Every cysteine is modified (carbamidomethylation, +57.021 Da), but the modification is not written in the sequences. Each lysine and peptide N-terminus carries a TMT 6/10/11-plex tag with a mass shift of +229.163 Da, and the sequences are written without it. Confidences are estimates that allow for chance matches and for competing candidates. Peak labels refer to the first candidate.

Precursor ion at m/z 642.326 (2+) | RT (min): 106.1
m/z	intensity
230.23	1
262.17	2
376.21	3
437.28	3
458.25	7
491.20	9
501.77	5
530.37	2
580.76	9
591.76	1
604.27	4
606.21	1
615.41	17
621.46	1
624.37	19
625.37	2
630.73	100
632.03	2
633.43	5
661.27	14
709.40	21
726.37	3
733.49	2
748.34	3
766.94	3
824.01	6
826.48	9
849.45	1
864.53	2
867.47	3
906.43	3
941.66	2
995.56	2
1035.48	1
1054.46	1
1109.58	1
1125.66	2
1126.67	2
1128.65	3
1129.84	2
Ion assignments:
826.48,y7
941.66,y8 +D
458.25,b2 +LD
733.49,b4 +FQ
864.53,b5 +M
995.56,b6 +M
1109.58,b8 +GG
661.27,y6-H2O
633.43,prec-H2O++
Call: LDFQMMGGR
P(correct): 90%
Could also be: nothing close
Modifications: only the fixed ones
Elemental formula: C52[13C]4H91N14[15N]O15S2
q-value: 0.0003
Protein's organism: Paratrimastix pyriformis
Precursor neutral mass: 1282.637 Da

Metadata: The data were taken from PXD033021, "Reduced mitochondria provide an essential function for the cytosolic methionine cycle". Species of origin: Paratrimastix pyriformis. Recorded for this sample: material: cells; tmt channels: differential centrifugation subcellular fractions (LOPIT). Proteins were digested with trypsin. Run on Orbitrap Fusion, fragmented with CID. Fragments were measured at unit resolution, so match them within 0.5 m/z.